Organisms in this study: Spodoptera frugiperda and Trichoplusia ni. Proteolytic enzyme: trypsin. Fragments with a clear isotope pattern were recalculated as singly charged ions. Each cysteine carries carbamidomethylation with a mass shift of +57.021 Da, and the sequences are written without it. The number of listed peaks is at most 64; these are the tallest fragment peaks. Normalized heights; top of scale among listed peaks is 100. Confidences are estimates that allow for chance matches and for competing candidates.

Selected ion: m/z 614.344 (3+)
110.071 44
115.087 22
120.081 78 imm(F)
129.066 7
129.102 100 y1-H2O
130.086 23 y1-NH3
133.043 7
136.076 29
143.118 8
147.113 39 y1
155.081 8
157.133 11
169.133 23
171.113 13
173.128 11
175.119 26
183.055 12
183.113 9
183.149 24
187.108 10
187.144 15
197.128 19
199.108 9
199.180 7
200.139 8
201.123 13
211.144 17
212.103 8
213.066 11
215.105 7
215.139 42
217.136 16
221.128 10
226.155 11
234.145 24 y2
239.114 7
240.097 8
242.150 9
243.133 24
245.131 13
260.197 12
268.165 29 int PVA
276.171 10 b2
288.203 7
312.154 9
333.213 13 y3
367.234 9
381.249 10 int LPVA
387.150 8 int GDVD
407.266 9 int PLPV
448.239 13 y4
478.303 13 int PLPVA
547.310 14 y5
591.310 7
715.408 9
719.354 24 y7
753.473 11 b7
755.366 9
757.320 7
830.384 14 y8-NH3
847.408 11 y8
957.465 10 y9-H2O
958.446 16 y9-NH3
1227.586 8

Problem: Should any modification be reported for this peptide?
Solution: No modifications to list.

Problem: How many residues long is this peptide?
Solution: A total of 17 residues.

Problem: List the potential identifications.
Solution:
  FKPLPVAIQQGDVDVSK (high)

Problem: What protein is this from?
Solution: Uncharacterized protein LOC118277469 isoform X1 (LOC118277469, A0A9R0EX24, Spodoptera frugiperda), residues 5029 to 5045 (other genes whose proteins hold it: 1).